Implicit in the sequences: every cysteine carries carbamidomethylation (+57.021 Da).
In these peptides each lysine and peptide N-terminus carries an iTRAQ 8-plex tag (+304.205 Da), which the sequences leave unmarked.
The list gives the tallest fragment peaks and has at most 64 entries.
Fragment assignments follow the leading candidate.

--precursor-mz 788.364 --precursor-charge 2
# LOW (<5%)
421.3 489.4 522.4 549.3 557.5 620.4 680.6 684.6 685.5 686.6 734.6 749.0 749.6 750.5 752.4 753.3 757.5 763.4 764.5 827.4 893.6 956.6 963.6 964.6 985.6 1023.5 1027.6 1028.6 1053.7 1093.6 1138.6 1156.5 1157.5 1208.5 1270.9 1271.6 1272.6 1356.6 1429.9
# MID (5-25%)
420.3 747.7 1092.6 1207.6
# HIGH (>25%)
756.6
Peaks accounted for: 420.3: b1, 421.3: b1 M+1, 489.4: y3-NH3, 549.3: b2, 749.6: b4, 750.5: b4 M+1, 1027.6: y8, 1028.6: y8 M+1, 1156.5: y9, 1157.5: y9 M+1, 1271.6: b8-NH3, 1272.6: b8-NH3 M+1
ID: DEAEM[+15.9949]SSW[+31.9898]LR
Match probability: 40%

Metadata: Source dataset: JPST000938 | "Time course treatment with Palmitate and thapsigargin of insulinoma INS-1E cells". The sample was taken from Rattus rattus. Experimental condition: material: INS-1E insulinoma cells; strain: INS-1E. Digestion: trypsin. Recorded with CID fragmentation (instrument: LTQ Orbitrap Velos). Fragment masses are of low resolution, good to about 0.5 m/z.